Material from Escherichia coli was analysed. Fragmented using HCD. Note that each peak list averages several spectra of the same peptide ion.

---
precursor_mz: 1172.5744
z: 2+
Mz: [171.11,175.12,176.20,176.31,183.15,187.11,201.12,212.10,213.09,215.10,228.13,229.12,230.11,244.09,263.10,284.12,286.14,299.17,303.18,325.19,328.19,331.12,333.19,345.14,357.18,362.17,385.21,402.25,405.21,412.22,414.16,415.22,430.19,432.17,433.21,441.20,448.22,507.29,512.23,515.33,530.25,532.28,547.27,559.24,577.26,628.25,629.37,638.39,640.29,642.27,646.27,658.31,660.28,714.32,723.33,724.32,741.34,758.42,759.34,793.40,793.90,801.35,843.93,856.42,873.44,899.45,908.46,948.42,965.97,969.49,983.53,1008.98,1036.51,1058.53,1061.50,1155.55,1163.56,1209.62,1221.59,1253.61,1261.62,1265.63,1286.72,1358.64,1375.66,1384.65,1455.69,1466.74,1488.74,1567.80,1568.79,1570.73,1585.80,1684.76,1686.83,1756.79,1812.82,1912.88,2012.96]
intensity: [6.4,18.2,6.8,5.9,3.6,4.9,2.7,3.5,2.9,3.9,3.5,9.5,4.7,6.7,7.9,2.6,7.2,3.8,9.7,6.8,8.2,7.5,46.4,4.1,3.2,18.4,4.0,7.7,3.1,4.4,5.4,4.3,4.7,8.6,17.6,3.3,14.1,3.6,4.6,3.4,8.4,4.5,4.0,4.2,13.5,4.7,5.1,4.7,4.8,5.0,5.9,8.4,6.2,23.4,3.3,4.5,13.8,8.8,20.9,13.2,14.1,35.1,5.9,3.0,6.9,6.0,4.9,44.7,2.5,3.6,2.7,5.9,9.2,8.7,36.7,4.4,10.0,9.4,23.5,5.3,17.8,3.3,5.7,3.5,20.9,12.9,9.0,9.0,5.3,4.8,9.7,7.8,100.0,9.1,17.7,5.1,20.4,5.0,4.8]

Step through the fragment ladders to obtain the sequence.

From precursor m/z 1172.5744 and charge 2+, the neutral mass comes to 2343.134 Da.

Here is the y series, read from the C-terminus and starting from water plus a proton (19.018):
y1 175.12: +156.10 = R
y3 333.19: +158.07 = a gap that could be A + S, or G + T
y4 448.22: +115.03 = D
y5 577.26: +129.04 = E
y6 714.32: +137.06 = H
y7 801.35: +87.03 = S
y8 948.42: +147.07 = F
y9 1061.50: +113.08 = L/I
y11 1261.62: +200.12 = a gap that could be L/I + S, or T + V
y12 1375.66: +114.04 = N
y13 1488.74: +113.08 = L/I
y14 1585.80: +97.06 = P
Subtracting the last y ion from MH+: 758.34 = a gap of unknown composition

b series from the N-terminal end, starting value H+ (1.007):
b2 229.12: +228.11 = a gap that could be D + L/I, or E + V, or M + P
b3 328.19: +99.07 = V
b4 415.22: +87.03 = S
b5 530.25: +115.03 = D
b6 658.31: +128.06 = Q
b7 759.34: +101.03 = T
b9 969.49: +210.15 = a gap that could be L/I + P

From these steps alone: [gap 228.11]VSDQTPLN[gap 200.12]LFSHED[gap 158.07]R. Each L may be isoleucine.

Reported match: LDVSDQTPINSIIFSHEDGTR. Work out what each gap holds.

LD accounts for the 228.11 gap (calc. 228.111).
SI accounts for the 200.12 gap (calc. 200.116).
GT accounts for the 158.07 gap (calc. 158.069).
Its calculated mass is 2343.134 Da, and the precursor gives 2343.134.

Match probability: 99%
Fragment matches:
ion	m/z
y1	175.12
y3	333.19
y4	448.22
y5	577.26
y6	714.32
y7	801.35
y8	948.42
y9	1061.50
y11	1261.62
y12	1375.66
y13	1488.74
y14	1585.80
y14++	793.40
y15	1686.83
y15++	843.93
y18++	1008.98
y19++	1058.53
b2	229.12
b3	328.19
b4	415.22
b5	530.25
b6	658.31
b7	759.34
b9	969.49
y12-NH3	1358.64
y14-H2O	1567.80
y14-NH3	1568.79
y16-NH3++	899.45
y17-NH3	1912.88
b5-H2O	512.23
b6-H2O	640.29
b7-H2O	741.34
b12-H2O	1265.63
a2	201.12
p-H2O++	1163.56
int(VS)	187.11
int(QT-H2O)	212.10
int(DV)	215.10
int(IN)	228.13
int(QT)	230.11
int(DQ)	244.09
int(PIN)	325.19
int(SDQ)	331.12
int(DQT)	345.14
int(PINS)	412.22
int(VSDQ)	430.19
int(SDQT)	432.17
int(PINSII)	638.39
y14++ 13C	793.90